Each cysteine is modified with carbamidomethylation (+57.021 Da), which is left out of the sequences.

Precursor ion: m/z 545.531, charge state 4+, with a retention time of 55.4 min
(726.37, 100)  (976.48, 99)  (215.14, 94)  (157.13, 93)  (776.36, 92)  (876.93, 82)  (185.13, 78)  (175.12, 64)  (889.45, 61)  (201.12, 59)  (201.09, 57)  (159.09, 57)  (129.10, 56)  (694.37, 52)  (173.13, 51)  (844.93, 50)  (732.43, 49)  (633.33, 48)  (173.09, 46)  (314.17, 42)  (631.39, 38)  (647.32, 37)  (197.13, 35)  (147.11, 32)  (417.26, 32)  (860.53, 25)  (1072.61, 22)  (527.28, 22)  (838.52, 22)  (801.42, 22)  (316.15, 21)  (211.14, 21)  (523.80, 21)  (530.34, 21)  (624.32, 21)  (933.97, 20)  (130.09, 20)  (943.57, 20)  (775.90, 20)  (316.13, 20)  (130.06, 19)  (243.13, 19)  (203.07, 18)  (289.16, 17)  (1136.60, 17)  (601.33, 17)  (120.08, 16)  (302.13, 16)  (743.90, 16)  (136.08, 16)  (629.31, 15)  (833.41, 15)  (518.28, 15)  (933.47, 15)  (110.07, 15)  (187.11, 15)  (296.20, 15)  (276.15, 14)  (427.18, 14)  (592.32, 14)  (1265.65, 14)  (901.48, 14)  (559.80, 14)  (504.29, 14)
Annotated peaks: [(175.12, "y1"), (289.16, "y2"), (417.26, "y3"), (530.34, "y4"), (631.39, "y5"), (732.43, "y6"), (860.53, "y7"), (504.29, "y8 2+"), (1136.60, "y9"), (1265.65, "y10"), (633.33, "y10 2+"), (726.37, "y11 2+"), (775.90, "y12 2+"), (833.41, "y13 2+"), (876.93, "y14 2+"), (933.47, "y15 2+"), (185.13, "b2"), (314.17, "b3"), (629.31, "b6"), (943.57, "y8-CH4SO"), (1072.61, "y9-CH4SO"), (559.80, "y9-H2O 2+"), (601.33, "y10-CH4SO 2+"), (624.32, "y10-H2O 2+"), (694.37, "y11-CH4SO 2+"), (743.90, "y12-CH4SO 2+"), (801.42, "y13-CH4SO 2+"), (844.93, "y14-CH4SO 2+"), (901.48, "y15-CH4SO 2+"), (157.13, "a2"), (173.09, "int AE-CO"), (173.13, "int IS-CO"), (197.13, "int TL-H2O"), (201.09, "int AE"), (201.12, "int IS"), (203.07, "int SD"), (215.14, "int TL"), (243.13, "int EI"), (302.13, "int SDV"), (316.13, "int WE"), (316.15, "int ISD"), (159.09, "immonium W"), (933.97, "y15 2+ isotope")]
Sequence: LAEISDVWEEM[+15.9949]KTTLKNR
Match probability: 0.99
Modifications: oxidation on M11
Theoretical neutral mass: 2178.0991 Da
From protein: Spectrin beta chain, non-erythrocytic 1 (SPTBN1, Q01082)
Neutral mass: 2178.095 Da

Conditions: The sample is from Homo sapiens. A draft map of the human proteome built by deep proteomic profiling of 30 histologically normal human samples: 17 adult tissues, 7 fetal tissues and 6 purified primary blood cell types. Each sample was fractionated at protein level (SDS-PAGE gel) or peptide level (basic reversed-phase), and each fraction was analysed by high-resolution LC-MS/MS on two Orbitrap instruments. The sample: clinical group: histologically normal; time: adult; material: frontal cortex; extract: basic reversed-phase peptide fractionation; method: basic reversed-phase fractionation, LTQ Orbitrap Elite; fraction: 08. Protease for the digest: trypsin. Fragmentation mode: HCD.